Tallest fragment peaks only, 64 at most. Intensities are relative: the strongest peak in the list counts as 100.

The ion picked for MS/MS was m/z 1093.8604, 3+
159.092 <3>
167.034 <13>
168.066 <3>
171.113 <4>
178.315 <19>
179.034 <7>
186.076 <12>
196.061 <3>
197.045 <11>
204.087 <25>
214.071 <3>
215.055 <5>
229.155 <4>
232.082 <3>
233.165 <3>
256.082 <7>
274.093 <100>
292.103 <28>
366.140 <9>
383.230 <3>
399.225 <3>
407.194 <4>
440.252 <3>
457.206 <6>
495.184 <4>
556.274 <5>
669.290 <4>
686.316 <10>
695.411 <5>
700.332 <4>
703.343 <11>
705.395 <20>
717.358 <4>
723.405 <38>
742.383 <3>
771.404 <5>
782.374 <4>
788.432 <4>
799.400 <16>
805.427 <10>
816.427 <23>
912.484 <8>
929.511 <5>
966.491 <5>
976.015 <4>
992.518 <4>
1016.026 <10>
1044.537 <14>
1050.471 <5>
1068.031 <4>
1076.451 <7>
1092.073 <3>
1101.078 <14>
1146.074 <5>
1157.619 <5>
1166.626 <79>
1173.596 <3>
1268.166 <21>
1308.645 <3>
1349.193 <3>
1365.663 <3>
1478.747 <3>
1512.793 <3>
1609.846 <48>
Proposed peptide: not identified

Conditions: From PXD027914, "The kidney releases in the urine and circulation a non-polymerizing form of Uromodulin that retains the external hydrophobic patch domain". The sample was taken from Homo sapiens. Conditions of this sample: method: Orbitrap Fusion Lumos, chymotrypsin digest, EThcD. The peptides come from proteins digested with chymotrypsin. Note that fragmentation was by HCD.